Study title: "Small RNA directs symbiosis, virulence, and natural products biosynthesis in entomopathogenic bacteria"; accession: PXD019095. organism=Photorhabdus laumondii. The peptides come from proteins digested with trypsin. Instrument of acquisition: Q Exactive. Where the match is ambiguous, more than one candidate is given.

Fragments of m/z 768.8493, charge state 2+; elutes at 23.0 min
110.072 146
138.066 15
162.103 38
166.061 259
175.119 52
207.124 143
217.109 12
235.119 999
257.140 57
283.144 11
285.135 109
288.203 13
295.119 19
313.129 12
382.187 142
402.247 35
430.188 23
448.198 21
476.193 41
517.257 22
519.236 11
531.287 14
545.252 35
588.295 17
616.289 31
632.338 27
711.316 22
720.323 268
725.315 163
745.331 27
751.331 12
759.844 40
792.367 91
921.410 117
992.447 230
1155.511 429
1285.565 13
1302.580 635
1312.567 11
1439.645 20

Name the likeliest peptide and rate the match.
PHFYAEC(cam)TENIR (99%)

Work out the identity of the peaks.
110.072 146 H immonium
138.066 15 ?
162.103 38 ?
166.061 259 ?
175.119 52 y1
207.124 143 a2
217.109 12 b2-H2O
235.119 999 b2
257.140 57 int HF-CO
283.144 11 ?
285.135 109 int HF
288.203 13 y2
295.119 19 ?
313.129 12 ?
382.187 142 b3
402.247 35 y3
430.188 23 ?
448.198 21 int HFY
476.193 41 ?
517.257 22 a4
519.236 11 int HFYA
531.287 14 y4
545.252 35 b4
588.295 17 a5
616.289 31 b5
632.338 27 y5
711.316 22 y11-H2O^2+
720.323 268 y11^2+
725.315 163 ?
745.331 27 b6
751.331 12 ?
759.844 40 precursor-H2O^2+
792.367 91 y6
921.410 117 y7
992.447 230 y8
1155.511 429 y9
1285.565 13 ?
1302.580 635 y10
1312.567 11 ?
1439.645 20 y11

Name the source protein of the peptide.
5-carboxymethyl-2-hydroxymuconate Delta-isomerase (GPY51_03470, A0A6L9JGJ0), residues 2 to 13.

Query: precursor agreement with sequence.
That is an error of +0.9 ppm, since the calculated m/z is 768.8486.

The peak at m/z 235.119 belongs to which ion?
The ion b2 accounts for m/z 235.119: the first 2 residues (PH), charge 1+.